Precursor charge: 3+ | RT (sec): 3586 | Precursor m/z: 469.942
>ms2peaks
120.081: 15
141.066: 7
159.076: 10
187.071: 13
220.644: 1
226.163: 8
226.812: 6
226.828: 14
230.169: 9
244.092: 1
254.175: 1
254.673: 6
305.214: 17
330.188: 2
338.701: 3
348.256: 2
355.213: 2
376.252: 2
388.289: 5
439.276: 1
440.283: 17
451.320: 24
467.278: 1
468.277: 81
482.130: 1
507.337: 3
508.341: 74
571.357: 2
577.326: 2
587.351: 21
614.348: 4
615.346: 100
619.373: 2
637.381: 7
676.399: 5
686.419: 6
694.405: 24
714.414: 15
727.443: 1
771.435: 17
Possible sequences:
  (+304.21)-YFVGEGK(+304.21) [confident]
PTMs: a TMTpro tag on the N-terminus and a TMTpro tag on K7; Molecular formula: C54[13C]14H104N10[15N]4O17; Calculated monoisotopic mass: 1406.8055 Da; Backbone bonds with an ion: 6 of 6; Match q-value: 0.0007; Precursor neutral mass: 1406.804 Da
Annotation: 615.346 = b2 | 468.277 = b1 | 508.341 = y2 | 451.320 = y1 | 694.405 = y4 | 587.351 = a2 | 440.283 = a1 | 305.214 = tag ion | 771.435 = b4 | 714.414 = b3 | 120.081 = imm(F) | 187.071 = internal GE | 159.076 = internal GE-CO | 226.163 = y1(2+) | 637.381 = y3 | 686.419 = a3 | 254.673 = y2(2+) | 676.399 = y4-H2O | 338.701 = y4-H2O(2+) | 619.373 = y3-H2O | 244.092 = internal GEG

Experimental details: Enzyme: trypsin. These spectra were measured on Orbitrap Fusion Lumos.